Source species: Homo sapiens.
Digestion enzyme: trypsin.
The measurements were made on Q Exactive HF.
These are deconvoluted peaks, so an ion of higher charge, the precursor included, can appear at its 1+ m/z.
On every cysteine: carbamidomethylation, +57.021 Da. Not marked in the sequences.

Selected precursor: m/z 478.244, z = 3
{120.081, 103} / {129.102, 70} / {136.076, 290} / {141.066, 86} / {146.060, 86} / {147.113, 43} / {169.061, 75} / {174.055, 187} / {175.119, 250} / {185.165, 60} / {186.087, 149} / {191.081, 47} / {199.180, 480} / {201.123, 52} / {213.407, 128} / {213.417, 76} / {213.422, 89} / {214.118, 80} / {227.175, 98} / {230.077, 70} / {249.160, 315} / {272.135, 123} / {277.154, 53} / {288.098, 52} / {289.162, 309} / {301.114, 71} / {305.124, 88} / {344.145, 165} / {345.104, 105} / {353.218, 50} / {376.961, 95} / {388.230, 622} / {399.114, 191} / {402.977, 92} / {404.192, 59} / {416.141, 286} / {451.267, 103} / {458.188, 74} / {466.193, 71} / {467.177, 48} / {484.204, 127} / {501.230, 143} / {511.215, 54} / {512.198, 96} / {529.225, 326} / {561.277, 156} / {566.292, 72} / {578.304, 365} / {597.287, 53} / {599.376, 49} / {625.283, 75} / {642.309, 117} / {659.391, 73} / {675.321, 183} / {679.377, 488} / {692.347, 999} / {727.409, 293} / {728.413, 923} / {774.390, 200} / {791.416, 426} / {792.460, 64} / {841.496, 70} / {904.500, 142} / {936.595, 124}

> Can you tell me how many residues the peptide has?
Number of residues: 12.

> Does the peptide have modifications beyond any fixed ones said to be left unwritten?
Yes; oxidation to kynurenine on W9.

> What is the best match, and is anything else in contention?
ANDDIIVNW(kyn)VNR, probability 90%

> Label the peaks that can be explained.
692.347 is y5 | 388.230 is y3 | 199.180 is int. II-CO | 791.416 is y6 | 578.304 is y4 | 529.225 is b5 | 289.162 is y2 | 416.141 is b4 | 175.119 is y1 | 774.390 is y6-NH3 | 399.114 is b4-NH3 | 675.321 is y5-NH3 | 344.145 is int. DDI | 561.277 is y4-NH3 | 186.087 is b2 | 501.230 is a5 | 904.500 is y7 | 272.135 is y2-NH3 | 642.309 is b6 | 345.104 is int. NDD | 227.175 is int. II | 512.198 is b5-NH3 | 305.124 is int. NW(kyn) | 214.118 is int. VN | 169.061 is b2-NH3 | 625.283 is b6-NH3 | 458.188 is int. NDDI | 301.114 is b3 | 230.077 is int. ND | 404.192 is int. VNW(kyn) | 511.215 is b5-H2O